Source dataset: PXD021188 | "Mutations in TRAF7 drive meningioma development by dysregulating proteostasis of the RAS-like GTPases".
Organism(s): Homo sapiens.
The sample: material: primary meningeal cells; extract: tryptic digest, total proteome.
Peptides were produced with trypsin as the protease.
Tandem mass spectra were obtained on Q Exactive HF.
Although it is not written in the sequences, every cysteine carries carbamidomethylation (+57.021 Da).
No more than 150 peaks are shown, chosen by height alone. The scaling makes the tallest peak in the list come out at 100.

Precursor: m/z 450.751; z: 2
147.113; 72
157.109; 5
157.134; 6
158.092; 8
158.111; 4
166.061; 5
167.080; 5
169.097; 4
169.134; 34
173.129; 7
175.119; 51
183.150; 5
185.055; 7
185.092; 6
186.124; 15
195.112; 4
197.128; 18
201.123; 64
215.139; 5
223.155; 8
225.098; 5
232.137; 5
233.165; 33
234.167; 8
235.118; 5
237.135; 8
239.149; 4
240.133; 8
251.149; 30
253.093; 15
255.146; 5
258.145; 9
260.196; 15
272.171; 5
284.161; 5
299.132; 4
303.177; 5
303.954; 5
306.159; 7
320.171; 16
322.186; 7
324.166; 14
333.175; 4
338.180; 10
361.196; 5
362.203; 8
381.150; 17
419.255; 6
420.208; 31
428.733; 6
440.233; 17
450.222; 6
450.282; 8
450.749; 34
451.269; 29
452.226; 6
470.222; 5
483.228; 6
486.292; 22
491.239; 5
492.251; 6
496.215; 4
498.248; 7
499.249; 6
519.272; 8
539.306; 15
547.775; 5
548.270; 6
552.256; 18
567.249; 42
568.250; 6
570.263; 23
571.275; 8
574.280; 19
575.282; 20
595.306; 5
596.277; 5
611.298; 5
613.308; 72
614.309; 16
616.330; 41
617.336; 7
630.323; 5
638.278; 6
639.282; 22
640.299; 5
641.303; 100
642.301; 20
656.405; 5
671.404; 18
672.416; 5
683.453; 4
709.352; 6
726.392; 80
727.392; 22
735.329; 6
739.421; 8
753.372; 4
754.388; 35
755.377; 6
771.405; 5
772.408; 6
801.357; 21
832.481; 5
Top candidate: RYYSALK
Reliability: firm, 98%
Molecular formula: C42H65N11O11
Calculated monoisotopic mass: 899.4865 Da
Species: Homo sapiens
Residues the ladder does not order: R1-Y2
What each peak is: 147.113 is y(1); 201.123 is y(4)-NH3(2+); 260.196 is y(2); 320.171 is b(2); 450.749 is precursor(2+); 483.228 is b(3); 552.256 is b(4)-H2O; 570.263 is b(4); 613.308 is a(5); 614.309 is a(5) 13C; 641.303 is b(5); 642.301 is b(5) 13C; 726.392 is a(6); 727.392 is a(6) 13C; 754.388 is b(6)